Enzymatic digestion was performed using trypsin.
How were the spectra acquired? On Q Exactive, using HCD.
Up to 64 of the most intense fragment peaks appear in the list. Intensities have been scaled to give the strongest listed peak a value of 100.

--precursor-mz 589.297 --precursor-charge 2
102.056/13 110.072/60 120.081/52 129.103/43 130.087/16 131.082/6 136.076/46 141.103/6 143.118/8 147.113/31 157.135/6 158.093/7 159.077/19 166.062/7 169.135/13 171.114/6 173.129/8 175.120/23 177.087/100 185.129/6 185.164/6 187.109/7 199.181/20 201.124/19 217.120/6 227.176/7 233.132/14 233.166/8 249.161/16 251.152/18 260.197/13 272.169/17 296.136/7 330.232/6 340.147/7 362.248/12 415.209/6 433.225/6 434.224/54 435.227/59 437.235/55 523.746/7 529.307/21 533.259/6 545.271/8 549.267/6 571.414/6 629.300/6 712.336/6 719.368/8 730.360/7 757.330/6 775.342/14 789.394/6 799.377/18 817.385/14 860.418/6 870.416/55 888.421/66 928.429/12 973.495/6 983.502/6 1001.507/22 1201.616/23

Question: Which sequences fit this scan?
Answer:
1. LFGHSSTSALSA 0.99

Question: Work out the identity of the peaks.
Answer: 110.072 (H immonium), 120.081 (F immonium), 157.135 (int(AL-CO)), 159.077 (y2-H2O+), 173.129 (int(LS-CO)), 177.087 (y2+), 185.129 (int(AL)), 201.124 (int(LS)), 233.166 (a2+), 437.235 (b4-H2O+), 523.746 (y11-H2O++), 629.300 (b6+), 712.336 (b7-H2O+), 730.360 (b7+), 789.394 (a8+), 799.377 (b8-H2O+), 817.385 (b8+), 860.418 (y9+), 870.416 (b9-H2O+), 888.421 (b9+), 983.502 (b10-H2O+), 1001.507 (b10+)

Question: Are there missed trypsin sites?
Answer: None present.

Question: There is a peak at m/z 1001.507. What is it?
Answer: m/z 1001.507 represents b10+, namely the first 10 residues (LFGHSSTSAL), charge 1+.

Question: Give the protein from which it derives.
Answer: E3 ubiquitin-protein ligase HUWE1 (HUWE1, Q7Z6Z7, Homo sapiens), residues 3112 to 3123; it is shared, with other genes numbering 10.

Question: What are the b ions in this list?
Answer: b6, b7, b8, b9 and b10.